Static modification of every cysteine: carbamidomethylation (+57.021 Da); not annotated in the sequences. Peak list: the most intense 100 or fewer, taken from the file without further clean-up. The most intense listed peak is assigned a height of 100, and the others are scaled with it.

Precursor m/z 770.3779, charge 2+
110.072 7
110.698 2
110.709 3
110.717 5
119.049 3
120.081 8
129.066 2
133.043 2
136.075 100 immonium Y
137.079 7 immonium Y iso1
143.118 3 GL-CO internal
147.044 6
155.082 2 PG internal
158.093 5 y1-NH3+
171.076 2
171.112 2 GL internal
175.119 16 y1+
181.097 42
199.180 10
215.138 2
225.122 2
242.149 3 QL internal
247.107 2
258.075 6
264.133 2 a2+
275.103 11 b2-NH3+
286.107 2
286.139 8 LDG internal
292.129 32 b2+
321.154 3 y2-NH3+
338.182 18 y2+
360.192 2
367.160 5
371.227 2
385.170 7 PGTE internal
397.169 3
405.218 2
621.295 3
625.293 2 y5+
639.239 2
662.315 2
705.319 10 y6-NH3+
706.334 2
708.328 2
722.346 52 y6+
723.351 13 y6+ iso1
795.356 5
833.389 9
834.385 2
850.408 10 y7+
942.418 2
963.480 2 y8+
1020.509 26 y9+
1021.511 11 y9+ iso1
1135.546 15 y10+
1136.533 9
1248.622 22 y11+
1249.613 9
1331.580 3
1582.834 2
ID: YQLDGLQPGTEYR (99%)
Chemical formula: C68H102N18O23
Precursor mass error: +3.1 ppm
Intensity explained: 69%
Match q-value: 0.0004
Protein: Collagen alpha-1(VII) chain (COL7A1, Q02388)
Position in protein: 469-481
Measured neutral mass: 1538.741 Da
Looks chimeric with: LLEGEDAHLSSSQFSSGSQSSR/3 at m/z 770.36, with 621.295: y6+, 708.328: y7+, 795.356: y8+, 1331.580: y13+

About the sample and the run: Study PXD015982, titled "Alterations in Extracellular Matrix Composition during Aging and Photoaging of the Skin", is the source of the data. The analysed material came from Homo sapiens. Cryo-milled skin was extracted step-wise into a cellular fraction (NaCl/CHAPS), a soluble ECM fraction (chaotrope) and an insoluble ECM fraction (CNBr digest). Each fraction was digested by FASP with trypsin and analysed by nanoLC C18 120-min gradient on an LTQ Orbitrap Velos with top-20 CID. Experimental condition: material: skin, inner arm (sun-protected). Digestion enzyme: trypsin. Instrument for these spectra: LTQ Orbitrap Velos.